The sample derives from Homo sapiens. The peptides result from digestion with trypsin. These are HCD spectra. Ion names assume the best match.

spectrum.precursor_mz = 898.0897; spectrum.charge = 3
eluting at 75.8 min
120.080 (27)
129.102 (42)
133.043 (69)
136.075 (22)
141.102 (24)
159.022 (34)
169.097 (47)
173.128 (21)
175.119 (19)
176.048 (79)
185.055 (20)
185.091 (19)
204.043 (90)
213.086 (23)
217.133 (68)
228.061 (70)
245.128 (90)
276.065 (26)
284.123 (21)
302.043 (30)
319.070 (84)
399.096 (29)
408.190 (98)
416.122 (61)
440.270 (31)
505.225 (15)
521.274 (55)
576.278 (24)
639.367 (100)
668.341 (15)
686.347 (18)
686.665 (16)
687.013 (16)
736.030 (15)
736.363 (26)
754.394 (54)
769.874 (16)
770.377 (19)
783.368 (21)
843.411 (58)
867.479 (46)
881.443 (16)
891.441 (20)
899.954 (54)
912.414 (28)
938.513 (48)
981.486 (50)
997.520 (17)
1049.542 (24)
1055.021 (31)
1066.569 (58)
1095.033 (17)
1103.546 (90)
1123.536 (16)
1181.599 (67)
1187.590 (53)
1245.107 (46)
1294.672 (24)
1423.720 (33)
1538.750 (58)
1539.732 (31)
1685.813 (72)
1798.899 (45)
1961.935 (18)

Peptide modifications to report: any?
Yes. The peptide carries the following: carbamylation on the N-terminus and carbamidomethylation on C1.

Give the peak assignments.
440.270 y3 +HRK, 639.367 y5 +AQ, 754.394 y6 +D, 867.479 y7 +L, 938.513 y8 +A, 1066.569 y9 +Q, 1181.599 y10 +D, 1294.672 y11 +I, 1423.720 y12 +E, 1538.750 y13 +D, 769.874 y13++, 1685.813 y14 +F, 843.411 y14++, 1798.899 y15 +L, 899.954 y15++, 981.486 y16++ +Y, 1055.021 y17++ +F, 1103.546 y18++ +P, 1187.590 y20++ +PA, 1245.107 y21++ +D, 204.043 b1 +(carb)-C(cam), 319.070 b2 +D, 416.122 b3 +P, 129.102 y1-H2O, 1049.542 y9-NH3, 891.441 y15-NH3++, 1095.033 y18-NH3++, 176.048 a1, 141.102 int PA-CO, 169.097 int PA, 185.091 int DP-CO, 213.086 int DP, 217.133 int PF-CO, 245.128 int PF, 284.123 int DPA, 408.190 int PFY, 505.225 int LFDE, 521.274 int PFYL, 576.278 int PAPFY, 668.341 int PFYLF, 783.368 int PFYLFD, 120.080 F immonium, 133.043 C(cam) immonium, 136.075 Y immonium, 770.377 y13++ M+1

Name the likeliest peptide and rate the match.
(carb)-C(cam)DPAPFYLFDEIDQALDAQHRK
Posterior probability: 99%

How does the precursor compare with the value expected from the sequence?
A theoretical m/z of 898.0869 puts the error at +3.2 ppm.

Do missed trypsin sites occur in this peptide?
Number missed: 1, directly after R21.